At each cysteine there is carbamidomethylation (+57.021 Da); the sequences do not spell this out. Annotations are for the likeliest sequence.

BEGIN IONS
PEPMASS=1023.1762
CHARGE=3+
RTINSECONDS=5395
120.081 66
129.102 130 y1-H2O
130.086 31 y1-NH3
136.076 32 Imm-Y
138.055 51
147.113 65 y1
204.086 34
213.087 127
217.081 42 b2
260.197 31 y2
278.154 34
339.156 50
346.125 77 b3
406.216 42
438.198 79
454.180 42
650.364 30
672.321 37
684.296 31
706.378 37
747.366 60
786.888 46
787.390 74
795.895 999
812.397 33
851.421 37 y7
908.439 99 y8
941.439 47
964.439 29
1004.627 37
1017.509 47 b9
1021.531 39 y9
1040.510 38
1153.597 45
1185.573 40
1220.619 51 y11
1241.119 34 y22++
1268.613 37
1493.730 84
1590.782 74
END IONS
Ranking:
  SEELKTSLEQSMKDLQAQLGPYTDDLK [probable]
Molecular formula: C131H215N33O49S
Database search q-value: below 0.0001
Source protein: Apolipoprotein A-IV (A0A8C4DD04)
Organism: Dicentrarchus labrax
Neutral mass: 3066.507 Da

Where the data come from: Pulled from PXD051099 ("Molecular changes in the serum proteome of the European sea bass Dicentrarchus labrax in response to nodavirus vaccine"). Sample from Dicentrarchus labrax. Sample details: material: blood serum. The peptides result from digestion with trypsin. Data were collected on Orbitrap Exploris 480.